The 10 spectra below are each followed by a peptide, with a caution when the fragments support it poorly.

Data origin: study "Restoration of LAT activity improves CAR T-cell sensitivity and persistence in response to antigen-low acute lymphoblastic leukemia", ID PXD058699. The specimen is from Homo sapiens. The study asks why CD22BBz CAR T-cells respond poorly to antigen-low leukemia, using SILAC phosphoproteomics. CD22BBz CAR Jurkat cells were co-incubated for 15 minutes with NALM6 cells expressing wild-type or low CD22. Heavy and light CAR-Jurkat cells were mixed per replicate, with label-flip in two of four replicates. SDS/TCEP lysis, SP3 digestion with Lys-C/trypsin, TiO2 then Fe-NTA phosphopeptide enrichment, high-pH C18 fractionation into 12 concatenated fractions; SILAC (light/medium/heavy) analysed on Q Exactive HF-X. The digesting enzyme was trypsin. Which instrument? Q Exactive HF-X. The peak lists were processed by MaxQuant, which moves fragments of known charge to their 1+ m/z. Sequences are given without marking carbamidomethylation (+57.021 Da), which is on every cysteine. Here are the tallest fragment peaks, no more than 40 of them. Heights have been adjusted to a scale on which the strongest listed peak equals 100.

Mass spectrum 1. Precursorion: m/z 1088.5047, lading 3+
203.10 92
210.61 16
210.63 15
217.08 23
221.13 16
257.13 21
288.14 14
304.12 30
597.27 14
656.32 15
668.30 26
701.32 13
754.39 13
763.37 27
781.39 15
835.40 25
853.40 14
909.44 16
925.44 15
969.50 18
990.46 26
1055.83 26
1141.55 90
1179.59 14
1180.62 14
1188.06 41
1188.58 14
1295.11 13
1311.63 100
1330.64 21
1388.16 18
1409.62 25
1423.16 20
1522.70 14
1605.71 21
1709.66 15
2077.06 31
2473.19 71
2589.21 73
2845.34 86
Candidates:
1. APTTVEDRVGDST(+79.97)PVSEKPVSAAVDANASESP | possible, 55%
2. APTTVEDRVGDS(+79.97)TPVSEKPVSAAVDANASESP | unlikely, 30%
Localization is not certain.
Neutral mass: 3262.492 Da
Fragment matches, taking the likeliest candidate:
- 203.10: y(2)
- 217.08: internal-SE
- 257.13: internal-ANA
- 304.12: internal-SES
- 656.32: b(13)-H3PO4++
- 853.40: b(8)-NH3
- 969.50: b(9)
- 1141.55: b(11)
- 1188.06: b(23)++
- 1295.11: b(25)++
- 1311.63: b(13)-H3PO4
- 1330.64: b(26)++
- 1423.16: b(28)++
- 1522.70: b(30)-NH3++
- 1605.71: b(15)
- 2589.21: b(25)
- 2845.34: b(28)

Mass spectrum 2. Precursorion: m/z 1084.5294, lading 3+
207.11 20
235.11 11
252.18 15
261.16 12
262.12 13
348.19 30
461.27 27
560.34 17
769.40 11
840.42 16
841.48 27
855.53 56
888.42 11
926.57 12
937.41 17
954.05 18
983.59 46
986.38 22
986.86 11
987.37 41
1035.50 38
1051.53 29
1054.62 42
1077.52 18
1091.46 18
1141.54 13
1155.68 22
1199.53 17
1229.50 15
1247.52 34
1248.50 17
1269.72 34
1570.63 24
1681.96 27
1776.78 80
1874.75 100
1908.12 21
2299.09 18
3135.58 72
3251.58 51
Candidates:
1. AYTDFQNNHSS(+79.97)PKPTTLNTAGAPVVVISNK | likely, 70%
2. AYTDFQNNHS(+79.97)SPKPTTLNTAGAPVVVISNK | unlikely, 15%
Localization is not certain.
Neutral mass: 3250.566 Da
Fragment matches, taking the likeliest candidate:
- 207.11: a(2)
- 235.11: b(2)
- 261.16: y(2)
- 348.19: y(3)
- 461.27: y(4)
- 560.34: y(5)
- 841.48: y(17)++
- 855.53: y(8)
- 926.57: y(9)
- 954.05: y(19)++
- 983.59: y(10)
- 1054.62: y(11)
- 1091.46: b(9)
- 1155.68: y(12)
- 1247.52: b(11)-H3PO4
- 1269.72: y(13)
- 1570.63: b(13)
- 1681.96: y(17)
- 2299.09: b(22)-H3PO4
- 3251.58: precursor

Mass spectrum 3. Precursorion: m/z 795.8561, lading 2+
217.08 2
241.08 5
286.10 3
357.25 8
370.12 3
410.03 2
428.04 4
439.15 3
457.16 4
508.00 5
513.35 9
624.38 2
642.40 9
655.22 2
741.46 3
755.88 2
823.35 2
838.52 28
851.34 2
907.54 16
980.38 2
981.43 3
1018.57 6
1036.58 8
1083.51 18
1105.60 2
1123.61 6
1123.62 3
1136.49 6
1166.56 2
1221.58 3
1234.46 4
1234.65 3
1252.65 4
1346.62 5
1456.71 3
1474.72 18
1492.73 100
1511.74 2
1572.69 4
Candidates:
1. (-17.03)-QEESES(+79.97)PVERPLK | confident, 98%
Precursor mass error: +0.1 ppm
Cleavages seen: 8 of 12
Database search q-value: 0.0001
Neutral mass: 1589.698 Da
Residues the ladder does not order: Q1-E2, E5-S6, P11-K13
Fragment matches:
- 217.08: internal-ES
- 241.08: b(2)
- 357.25: y(3)
- 370.12: b(3)
- 439.15: b(4)-H2O
- 457.16: b(4)
- 513.35: y(4)
- 624.38: y(5)-H2O
- 642.40: y(5)
- 655.22: b(6)-H3PO4
- 741.46: y(6)
- 838.52: y(7)
- 851.34: b(8)-H3PO4
- 907.54: y(8)-H3PO4
- 980.38: b(9)-H3PO4
- 1036.58: y(9)-H3PO4
- 1123.61: y(10)-H3PO4
- 1136.49: b(10)-H3PO4
- 1221.58: y(10)
- 1234.46: b(10)
- 1252.65: y(11)-H3PO4
- 1346.62: b(12)-H3PO4

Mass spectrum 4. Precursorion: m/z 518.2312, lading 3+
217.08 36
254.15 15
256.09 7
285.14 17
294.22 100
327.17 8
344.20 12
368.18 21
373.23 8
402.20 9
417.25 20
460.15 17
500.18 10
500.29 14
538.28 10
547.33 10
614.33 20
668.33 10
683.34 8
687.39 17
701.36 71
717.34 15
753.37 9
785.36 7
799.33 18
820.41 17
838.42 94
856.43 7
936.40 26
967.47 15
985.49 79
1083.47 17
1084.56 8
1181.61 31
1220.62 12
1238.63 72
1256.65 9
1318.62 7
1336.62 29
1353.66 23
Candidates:
1. TDGPVFHSNT(+79.97)LER | confident, 98%
Precursor mass error: -0.1 ppm
Cleavages seen: 5 of 12
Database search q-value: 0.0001
Neutral mass: 1551.672 Da
Residues the ladder does not order: T1-D2, G3-V5, S8-T10, L11-R13
Fragment matches:
- 217.08: b(2)
- 254.15: internal-GPV
- 256.09: b(3)-H2O
- 285.14: internal-FH
- 344.20: internal-PVF
- 417.25: y(3)
- 500.29: y(4)-H3PO4
- 614.33: y(5)-H3PO4
- 701.36: y(6)-H3PO4
- 799.33: y(6)
- 838.42: y(7)-H3PO4
- 936.40: y(7)
- 985.49: y(8)-H3PO4
- 1083.47: y(8)
- 1084.56: y(9)-H3PO4
- 1181.61: y(10)-H3PO4
- 1238.63: y(11)-H3PO4
- 1318.62: y(11)-H2O
- 1336.62: y(11)
- 1353.66: y(12)-H3PO4

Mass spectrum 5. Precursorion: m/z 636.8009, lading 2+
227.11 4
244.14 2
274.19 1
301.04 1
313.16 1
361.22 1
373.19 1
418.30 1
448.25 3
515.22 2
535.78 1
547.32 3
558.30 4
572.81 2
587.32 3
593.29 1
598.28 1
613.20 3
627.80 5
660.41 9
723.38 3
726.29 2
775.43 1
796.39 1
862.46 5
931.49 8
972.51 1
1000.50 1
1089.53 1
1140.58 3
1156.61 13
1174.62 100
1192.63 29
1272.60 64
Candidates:
1. SRS(+79.97)SDIVSSVR | confident, 98%
Precursor mass error: +0.1 ppm
Cleavages seen: 9 of 10
Neutral mass: 1271.587 Da
Residues the ladder does not order: V10-R11
Fragment matches:
- 227.11: b(2)-NH3
- 244.14: b(2)
- 274.19: y(2)
- 313.16: b(3)-H3PO4
- 361.22: y(3)
- 448.25: y(4)
- 515.22: b(5)-H3PO4
- 547.32: y(5)
- 593.29: y(10)++
- 613.20: b(5)
- 627.80: precursor-H2O++
- 660.41: y(6)
- 726.29: b(6)
- 775.43: y(7)
- 862.46: y(8)
- 931.49: y(9)-H3PO4
- 1000.50: b(10)-H3PO4
- 1272.60: precursor

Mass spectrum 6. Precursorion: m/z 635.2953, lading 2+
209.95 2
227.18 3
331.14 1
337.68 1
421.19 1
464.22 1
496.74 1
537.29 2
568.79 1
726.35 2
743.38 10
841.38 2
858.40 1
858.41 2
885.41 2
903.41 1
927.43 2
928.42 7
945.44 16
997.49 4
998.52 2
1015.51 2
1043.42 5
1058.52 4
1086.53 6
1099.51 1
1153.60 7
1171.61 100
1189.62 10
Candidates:
1. LISDS(+79.97)VERDR | likely, 80%
2. LIS(+79.97)DSVERDR | unlikely, 20%
Localization is not certain.
Neutral mass: 1268.576 Da
Fragment matches, taking the likeliest candidate:
- 227.18: b(2)
- 337.68: y(5)++
- 726.35: b(7)-H3PO4
- 743.38: y(6)-H3PO4
- 858.40: y(7)-H3PO4
- 945.44: y(8)-H3PO4
- 997.49: b(9)-H3PO4
- 1043.42: y(8)
- 1058.52: y(9)-H3PO4

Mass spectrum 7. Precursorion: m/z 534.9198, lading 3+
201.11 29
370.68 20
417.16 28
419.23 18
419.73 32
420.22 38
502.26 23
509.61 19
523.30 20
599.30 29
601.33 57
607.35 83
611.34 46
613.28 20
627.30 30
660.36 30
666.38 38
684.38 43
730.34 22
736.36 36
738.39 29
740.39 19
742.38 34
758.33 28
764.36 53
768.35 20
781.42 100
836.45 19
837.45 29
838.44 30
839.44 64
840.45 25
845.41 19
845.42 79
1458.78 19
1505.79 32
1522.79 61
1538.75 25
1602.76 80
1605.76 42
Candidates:
1. SRS(+79.97)PLHPM(+15.99)SEIPR | possible, 60%
2. S(+79.97)RSPLHPM(+15.99)SEIPR | unlikely, 30%
Localization is not certain.
Neutral mass: 1601.738 Da
Fragment matches, taking the likeliest candidate:
- 502.26: precursor-H3PO4+++
- 523.30: b(5)-H3PO4
- 601.33: y(5)
- 660.36: b(6)-H3PO4
- 730.34: a(6)
- 758.33: b(6)
- 781.42: y(7)-CH4SO
- 845.42: y(7)

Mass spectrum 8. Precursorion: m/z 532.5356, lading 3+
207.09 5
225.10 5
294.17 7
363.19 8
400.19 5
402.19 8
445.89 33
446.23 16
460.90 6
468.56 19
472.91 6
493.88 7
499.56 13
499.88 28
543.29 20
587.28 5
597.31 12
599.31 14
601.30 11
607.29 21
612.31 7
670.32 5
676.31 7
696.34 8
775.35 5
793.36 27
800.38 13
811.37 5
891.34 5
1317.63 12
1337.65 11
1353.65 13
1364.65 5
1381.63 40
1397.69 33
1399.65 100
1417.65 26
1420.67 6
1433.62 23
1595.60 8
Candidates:
1. RHSHS(+79.97)HS(+79.97)PM(+15.99)STR | possible, 50%
2. RHS(+79.97)HSHS(+79.97)PM(+15.99)STR | unlikely, 35%
Localization is not certain.
Neutral mass: 1594.585 Da
Fragment matches, taking the likeliest candidate:
- 294.17: b(2)
- 363.19: y(3)
- 499.88: precursor-H3PO4+++
- 543.29: y(5)-CH4SO
- 587.28: b(5)-H3PO4
- 607.29: y(5)
- 676.31: y(6)-H3PO4
- 891.34: b(7)-H3PO4
- 1595.60: precursor

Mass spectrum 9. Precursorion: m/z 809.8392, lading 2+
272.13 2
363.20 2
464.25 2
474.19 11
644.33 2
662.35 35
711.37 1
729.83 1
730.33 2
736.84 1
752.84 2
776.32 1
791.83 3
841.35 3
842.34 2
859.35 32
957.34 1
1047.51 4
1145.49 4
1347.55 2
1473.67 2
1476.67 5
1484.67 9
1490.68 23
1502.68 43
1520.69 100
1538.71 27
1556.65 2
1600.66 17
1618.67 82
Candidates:
1. RDSDAGSST(+79.97)PTTSTR | probable, 90%
Precursor mass error: +0.4 ppm
Cleavages seen: 6 of 14
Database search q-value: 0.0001
Neutral mass: 1617.664 Da
Residues the ladder does not order: R1-D2, S3-D4, A5-S8, P10-T11, S13-R15
Fragment matches:
- 272.13: b(2)
- 363.20: y(3)
- 464.25: y(4)
- 474.19: b(4)
- 644.33: y(6)-H2O
- 662.35: y(6)
- 776.32: b(8)
- 859.35: b(9)-H3PO4
- 957.34: b(9)
- 1047.51: y(11)-H3PO4
- 1145.49: y(11)
- 1347.55: y(13)
- 1618.67: precursor

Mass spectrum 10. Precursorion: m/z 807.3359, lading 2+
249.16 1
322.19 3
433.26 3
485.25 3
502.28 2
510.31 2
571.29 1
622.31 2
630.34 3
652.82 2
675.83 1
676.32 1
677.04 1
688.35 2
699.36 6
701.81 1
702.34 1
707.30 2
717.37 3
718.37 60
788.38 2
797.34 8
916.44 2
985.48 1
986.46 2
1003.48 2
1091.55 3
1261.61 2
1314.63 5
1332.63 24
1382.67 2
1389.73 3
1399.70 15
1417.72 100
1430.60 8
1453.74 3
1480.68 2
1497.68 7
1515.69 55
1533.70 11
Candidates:
1. IYRS(+79.97)QS(+79.97)PHYFR | probable, 90%
Precursor mass error: -1.0 ppm
Cleavages seen: 4 of 10
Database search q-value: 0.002
Neutral mass: 1612.657 Da
Residues the ladder does not order: I1-R3, S4-P7, F10-R11
Fragment matches:
- 249.16: a(2)
- 322.19: y(2)
- 433.26: b(3)
- 485.25: y(3)
- 502.28: b(4)-H3PO4
- 622.31: y(4)
- 630.34: b(5)-H3PO4
- 701.81: y(10)-H3PO4++
- 702.34: y(5)-NH3
- 788.38: y(6)-H3PO4
- 797.34: b(6)-H3PO4
- 916.44: y(7)-H3PO4